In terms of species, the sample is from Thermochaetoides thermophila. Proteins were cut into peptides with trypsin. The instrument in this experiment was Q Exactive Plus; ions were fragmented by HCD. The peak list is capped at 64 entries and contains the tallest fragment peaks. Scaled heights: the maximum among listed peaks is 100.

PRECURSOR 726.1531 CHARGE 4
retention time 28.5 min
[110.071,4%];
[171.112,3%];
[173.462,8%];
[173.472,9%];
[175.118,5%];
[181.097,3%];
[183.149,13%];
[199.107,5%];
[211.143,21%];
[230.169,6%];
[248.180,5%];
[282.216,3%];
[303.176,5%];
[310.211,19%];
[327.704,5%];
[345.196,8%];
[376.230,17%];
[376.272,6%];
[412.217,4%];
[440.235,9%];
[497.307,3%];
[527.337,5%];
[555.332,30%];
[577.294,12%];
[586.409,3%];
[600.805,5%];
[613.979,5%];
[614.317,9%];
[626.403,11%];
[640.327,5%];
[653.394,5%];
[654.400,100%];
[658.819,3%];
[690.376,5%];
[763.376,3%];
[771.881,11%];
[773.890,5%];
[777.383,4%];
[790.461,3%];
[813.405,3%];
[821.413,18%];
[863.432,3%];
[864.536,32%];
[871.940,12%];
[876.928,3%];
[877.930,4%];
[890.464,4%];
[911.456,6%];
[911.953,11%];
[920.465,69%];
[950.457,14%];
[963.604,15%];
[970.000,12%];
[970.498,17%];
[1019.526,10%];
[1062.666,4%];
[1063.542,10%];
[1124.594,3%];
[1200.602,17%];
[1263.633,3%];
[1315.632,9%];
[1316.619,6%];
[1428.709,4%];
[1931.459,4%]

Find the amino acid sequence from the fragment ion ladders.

With a charge of 4+, the precursor at m/z 726.1531 amounts to 2900.583 Da as a neutral molecule.

Reading from the C-terminal end, the y series starts at water plus a proton (19.018):
y1 175.118: +156.100 = R
y2 303.176: +128.058 = Q
y3 440.235: +137.059 = H
y4 577.294: +137.059 = H
y5 690.376: +113.082 = L/I
y6 821.413: +131.037 = M
y7 950.457: +129.044 = E
y8 1063.542: +113.085 = L/I
y9 1200.602: +137.060 = H
y10 1315.632: +115.030 = D
y11 1428.709: +113.077 = L/I
The gap from the last y ion to the whole peptide (MH+) is 1472.88, which corresponds to a gap, not read here

From a start of one proton (1.007), the b ions read from the N-terminal end:
b1 345.196: +344.189 = D with the terminal +229.16
b3 555.332: +210.136 = maybe L/I + P; order not shown
b4 654.400: +99.068 = V
b6 864.536: +210.136 = maybe L/I + P; order not shown
b7 963.604: +99.068 = V
b8 1062.666: +99.062 = V

Joining the ladders at b 1062.666 and y 1428.709: 411.22 = a gap, not read here

Reading, N- to C-terminus: (tmt)-D{210.136}V{210.136}VV{411.22}LDHLEMLHHQR (unresolved stretches are given as masses). I and L are not distinguished.

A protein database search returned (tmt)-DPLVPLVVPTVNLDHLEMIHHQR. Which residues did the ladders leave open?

PL weighs 210.137, for the gap of 210.136.
PL weighs 210.137, for the gap of 210.136.
PTVN weighs 411.212, for the gap of 411.22.
Total: 2900.590 Da calculated, 2900.583 Da from the precursor.

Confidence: very high, 99%
Explained peaks: 110.071 = Imm-H; 171.112 = PT-CO internal; 175.118 = y_1; 181.097 = PT-H2O internal; 183.149 = PL-CO internal; 199.107 = PT internal; 211.143 = PL internal; 230.169 = intact tag; 303.176 = y_2; 310.211 = PLV internal; 345.196 = b_1; 412.217 = PTVN internal; 440.235 = y_3; 527.337 = a_3; 555.332 = b_3; 577.294 = y_4; 600.805 = y_9++; 613.979 = y_15+++; 614.317 = y_15+++ M+1; 626.403 = a_4; 640.327 = PTVNLD internal; 654.400 = b_4; 690.376 = y_5; 771.881 = y_12++; 821.413 = y_6; 863.432 = y_14-NH3++; 864.536 = b_6; 871.940 = y_14++; 911.456 = y_15-H2O++; 911.953 = y_15-NH3++; 920.465 = y_15++; 950.457 = y_7; 963.604 = b_7; 970.000 = y_16++; 970.498 = y_16++ M+1; 1019.526 = y_17++; 1062.666 = b_8; 1063.542 = y_8; 1124.594 = y_19++; 1200.602 = y_9; 1315.632 = y_10; 1428.709 = y_11